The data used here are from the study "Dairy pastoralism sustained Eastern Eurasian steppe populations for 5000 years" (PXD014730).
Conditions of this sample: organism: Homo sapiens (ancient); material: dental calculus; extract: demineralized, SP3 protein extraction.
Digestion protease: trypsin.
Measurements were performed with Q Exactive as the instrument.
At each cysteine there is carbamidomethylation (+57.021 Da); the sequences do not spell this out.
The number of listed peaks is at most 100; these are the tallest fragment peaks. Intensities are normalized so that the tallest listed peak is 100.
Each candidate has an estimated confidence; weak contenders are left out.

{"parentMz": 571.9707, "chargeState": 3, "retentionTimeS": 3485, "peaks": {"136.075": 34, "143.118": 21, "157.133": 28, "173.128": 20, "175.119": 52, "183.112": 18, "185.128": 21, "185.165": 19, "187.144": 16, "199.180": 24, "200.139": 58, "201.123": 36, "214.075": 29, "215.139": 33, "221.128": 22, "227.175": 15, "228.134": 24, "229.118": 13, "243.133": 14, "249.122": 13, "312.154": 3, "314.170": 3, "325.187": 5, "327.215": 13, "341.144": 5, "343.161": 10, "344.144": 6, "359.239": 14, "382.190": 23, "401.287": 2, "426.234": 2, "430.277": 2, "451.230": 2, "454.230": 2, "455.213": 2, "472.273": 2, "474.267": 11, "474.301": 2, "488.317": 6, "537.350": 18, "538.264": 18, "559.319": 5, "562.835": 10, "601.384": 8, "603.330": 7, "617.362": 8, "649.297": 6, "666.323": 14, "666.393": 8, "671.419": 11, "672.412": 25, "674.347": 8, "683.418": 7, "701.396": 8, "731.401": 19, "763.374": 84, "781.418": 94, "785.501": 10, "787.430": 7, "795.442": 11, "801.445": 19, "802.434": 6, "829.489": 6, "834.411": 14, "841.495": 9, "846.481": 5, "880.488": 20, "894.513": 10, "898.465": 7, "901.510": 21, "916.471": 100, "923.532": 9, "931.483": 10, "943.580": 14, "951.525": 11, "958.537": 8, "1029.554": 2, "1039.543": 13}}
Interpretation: RGLPLEDVAPQSM[+31.9898]LR
Match confidence: 0.90
Competing matches: none
PTMs: dioxidation on M13 | Chemical formula: C72H124N22O24S | Theoretical neutral mass: 1712.8880 Da | Explained intensity: 31% | Cleavages seen: 10 of 14 | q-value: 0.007 | Measured neutral mass: 1712.890 Da | Stretches of unproven order: R1-L3, P4-L5, M13-L14
Peaks accounted for: 175.119: y1, 325.187: b6-NH3^2, 327.215: b3, 344.144: internal EDV, 382.190: y6^2, 451.230: y3, 455.213: internal PLED, 537.350: b5, 538.264: y4, 649.297: y5-NH3, 666.323: y5, 666.393: b6, 763.374: y6, 781.418: b7, 834.411: y7, 880.488: b8, 923.532: a9, 951.525: b9